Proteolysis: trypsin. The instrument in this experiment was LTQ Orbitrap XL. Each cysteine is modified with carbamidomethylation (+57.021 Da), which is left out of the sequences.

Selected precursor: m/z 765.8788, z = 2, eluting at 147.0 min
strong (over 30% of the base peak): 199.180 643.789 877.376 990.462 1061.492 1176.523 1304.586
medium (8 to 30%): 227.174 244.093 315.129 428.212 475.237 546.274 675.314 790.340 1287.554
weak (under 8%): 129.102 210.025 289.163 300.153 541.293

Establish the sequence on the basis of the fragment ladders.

The precursor appears at m/z 765.8788 with charge 2+; its neutral mass is 1529.743 Da.

Here is the y series, read from the C-terminus and starting from water plus a proton (19.018):
y2 289.163: +270.145 = possibly N + R
y3 475.237: +186.074 = W
y4 546.274: +71.037 = A
y5 675.314: +129.040 = E
y6 790.340: +115.026 = D
y7 877.376: +87.036 = S
y8 990.462: +113.086 = L/I
y9 1061.492: +71.030 = A
y10 1176.523: +115.031 = D
y11 1304.586: +128.063 = Q
From the final y ion to the full peptide (MH+): 226.16 = tentatively L/I + L/I

b fragments, read from the N-terminus, starting with one proton (1.007):
b2 227.174: +226.167 = tentatively L/I + L/I
b(n) 541.293: +314.119 = possibly Q + W

That gives [gap 226.167]QDALSDEAW[gap 270.145]; these steps do not settle the rest. Mass does not tell L from I, so L stands for either.

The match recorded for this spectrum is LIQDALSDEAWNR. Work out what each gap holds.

226.167 Da is LI, whose residues add up to 226.168.
270.145 Da is NR, whose residues add up to 270.144.
The whole peptide comes to 1529.747 Da, against 1529.743 measured.

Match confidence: secure, 99%
Annotation:
* 877.376 = y7
* 199.180 = a2
* 1176.523 = y10
* 990.462 = y8
* 1304.586 = y11
* 643.789 = y11-H2O++
* 1061.492 = y9
* 244.093 = int QD
* 227.174 = b2
* 315.129 = int QDA
* 790.340 = y6
* 675.314 = y5
* 546.274 = y4
* 428.212 = int IQDA
* 1287.554 = y11-NH3
* 475.237 = y3
* 541.293 = b5
* 289.163 = y2
* 300.153 = int DAL